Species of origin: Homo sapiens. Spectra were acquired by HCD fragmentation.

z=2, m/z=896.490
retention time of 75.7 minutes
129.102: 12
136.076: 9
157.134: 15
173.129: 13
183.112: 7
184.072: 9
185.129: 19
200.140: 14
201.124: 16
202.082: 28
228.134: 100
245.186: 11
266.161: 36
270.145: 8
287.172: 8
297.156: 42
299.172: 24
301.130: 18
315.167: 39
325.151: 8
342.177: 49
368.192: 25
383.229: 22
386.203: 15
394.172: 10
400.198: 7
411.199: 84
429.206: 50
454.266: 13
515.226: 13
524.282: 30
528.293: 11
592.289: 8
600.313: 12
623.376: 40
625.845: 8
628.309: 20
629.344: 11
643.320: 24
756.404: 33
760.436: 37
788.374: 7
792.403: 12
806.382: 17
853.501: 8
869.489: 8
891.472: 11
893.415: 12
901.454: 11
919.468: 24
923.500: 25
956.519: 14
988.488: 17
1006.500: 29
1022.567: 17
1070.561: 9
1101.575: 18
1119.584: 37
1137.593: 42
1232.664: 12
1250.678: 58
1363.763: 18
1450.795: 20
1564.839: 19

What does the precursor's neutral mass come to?
First m/z − 1.00728, then × 2: 1790.965 Da.

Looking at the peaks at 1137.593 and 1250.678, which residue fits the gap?
Gap 113.085: leucine or isoleucine (L/I), residue mass 113.084.

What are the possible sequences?
[Carbamyl]-ALNSIIDVYHKYSLI (prob. 0.99)

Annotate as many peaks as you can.
136.076 [Imm-Y], 173.129 [int(SI-CO)], 183.112 [int(SI-H2O)], 184.072 [int(NS-H2O)], 200.140 [a2], 201.124 [int(SI)], 202.082 [int(NS)], 228.134 [b2], 245.186 [y2], 266.161 [int(HK)], 297.156 [int(LNS-H2O)], 301.130 [int(YH)], 315.167 [int(LNS)], 325.151 [b3-NH3], 342.177 [b3], 400.198 [int(VYH)], 411.199 [b4-H2O], 429.206 [b4], 515.226 [int(DVYH)], 524.282 [b5-H2O], 528.293 [int(VYHK)], 592.289 [int(YHKY)], 623.376 [y5], 625.845 [y10++], 760.436 [y6], 923.500 [y7], 1022.567 [y8], 1119.584 [y9-H2O], 1137.593 [y9], 1232.664 [y10-H2O], 1250.678 [y10], 1363.763 [y11], 1450.795 [y12], 1564.839 [y13]

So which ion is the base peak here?
The signal at m/z 228.134 corresponds to b2, namely the first 2 residues (AL), charge 1+.